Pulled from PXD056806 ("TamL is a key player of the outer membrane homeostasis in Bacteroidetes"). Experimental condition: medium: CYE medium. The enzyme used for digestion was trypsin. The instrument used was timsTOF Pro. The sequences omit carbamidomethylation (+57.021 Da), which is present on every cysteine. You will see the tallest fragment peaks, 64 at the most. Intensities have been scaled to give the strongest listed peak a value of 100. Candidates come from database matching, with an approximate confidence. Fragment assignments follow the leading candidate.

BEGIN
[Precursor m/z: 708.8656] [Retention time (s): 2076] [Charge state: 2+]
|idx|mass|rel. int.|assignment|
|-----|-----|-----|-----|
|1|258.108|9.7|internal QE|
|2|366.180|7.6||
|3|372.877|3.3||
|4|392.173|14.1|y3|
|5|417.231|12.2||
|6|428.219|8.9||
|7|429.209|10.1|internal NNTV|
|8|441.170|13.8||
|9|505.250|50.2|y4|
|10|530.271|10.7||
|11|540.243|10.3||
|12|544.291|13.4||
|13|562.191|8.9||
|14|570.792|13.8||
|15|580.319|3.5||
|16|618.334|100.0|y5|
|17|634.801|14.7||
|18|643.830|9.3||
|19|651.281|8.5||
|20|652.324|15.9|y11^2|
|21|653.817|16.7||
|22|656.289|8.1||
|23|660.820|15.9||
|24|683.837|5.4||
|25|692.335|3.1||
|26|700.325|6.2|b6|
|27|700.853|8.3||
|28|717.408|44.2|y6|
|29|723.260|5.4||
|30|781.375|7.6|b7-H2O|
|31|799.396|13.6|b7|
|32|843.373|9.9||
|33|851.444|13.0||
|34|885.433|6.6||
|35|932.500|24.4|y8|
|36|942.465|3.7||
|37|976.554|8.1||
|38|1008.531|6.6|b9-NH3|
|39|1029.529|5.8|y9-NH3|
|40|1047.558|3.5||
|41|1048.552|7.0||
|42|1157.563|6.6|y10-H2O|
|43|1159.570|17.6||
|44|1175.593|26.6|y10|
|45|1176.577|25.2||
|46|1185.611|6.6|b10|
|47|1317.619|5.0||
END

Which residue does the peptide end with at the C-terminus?
R (arginine).

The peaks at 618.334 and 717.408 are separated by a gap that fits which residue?
The distance between the peaks is 99.074, which fits the residue mass of valine (V), 99.068.

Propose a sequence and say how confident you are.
{"IQENNTVIICGR": "firm, 99%"}

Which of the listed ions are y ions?
y3, y4, y5, y6, y8, y10 and y11.

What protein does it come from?
Short-chain dehydrogenase (BKM63_20920, A0A1J7BME5), residues 26 to 37; the same sequence is also encoded elsewhere (other genes: 1).